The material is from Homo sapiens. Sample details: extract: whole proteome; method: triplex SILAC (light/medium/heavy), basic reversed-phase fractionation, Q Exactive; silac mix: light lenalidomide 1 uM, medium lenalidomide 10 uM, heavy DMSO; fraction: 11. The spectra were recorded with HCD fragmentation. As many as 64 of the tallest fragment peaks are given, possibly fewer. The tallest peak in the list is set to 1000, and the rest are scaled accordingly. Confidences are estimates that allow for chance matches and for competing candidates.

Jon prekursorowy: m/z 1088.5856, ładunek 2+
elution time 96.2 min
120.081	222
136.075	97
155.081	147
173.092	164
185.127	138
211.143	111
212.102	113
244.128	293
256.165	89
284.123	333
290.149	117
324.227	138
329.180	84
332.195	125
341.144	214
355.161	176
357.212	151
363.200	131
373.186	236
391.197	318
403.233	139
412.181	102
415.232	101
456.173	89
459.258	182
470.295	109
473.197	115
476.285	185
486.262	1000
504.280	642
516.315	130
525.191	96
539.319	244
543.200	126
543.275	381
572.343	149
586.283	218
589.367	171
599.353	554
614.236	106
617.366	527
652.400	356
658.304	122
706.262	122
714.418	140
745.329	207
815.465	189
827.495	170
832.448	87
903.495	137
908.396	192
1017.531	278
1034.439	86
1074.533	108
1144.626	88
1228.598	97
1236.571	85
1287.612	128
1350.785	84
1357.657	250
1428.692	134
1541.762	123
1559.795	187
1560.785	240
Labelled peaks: 543.275: y6, 658.304: y7, 745.329: y8, 908.396: y9, 1236.571: y12, 1559.795: y15, 173.092: b2, 244.128: b3, 391.197: b4, 504.280: b5, 617.366: b6, 714.418: b7, 827.495: b8, 185.127: y2-H2O, 1541.762: y15-H2O, 155.081: b2-H2O, 373.186: b4-H2O, 599.353: b6-H2O, 363.200: a4, 476.285: a5, 589.367: a6, 211.143: int LP, 212.102: int GPG, 284.123: int PGE, 290.149: int AAF, 324.227: int LLP, 329.180: int LSQ, 332.195: int AFL, 341.144: int GPGE, 355.161: int PGEA, 403.233: int AAFL, 539.319: int PILSQ, 652.400: int PILSQI, 120.081: immonium F, 136.075: immonium Y, 1560.785: y15 iso1
Possible peptides:
1) TAAFLLPILSQIYSDGPGEAL | strong
PTMs: none; Chemical formula: C101H158N22O31; Calculated mass: 2175.1463 Da; Backbone bonds with an ion: 12 of 20; Source protein: ATP-dependent RNA helicase DDX3X (DDX3X, O00571); Position in protein: 231-251; Protein's organism: Homo sapiens; Observed mass: 2175.157 Da; Stretches of unproven order: T1-A2, S10-I12, G16-L21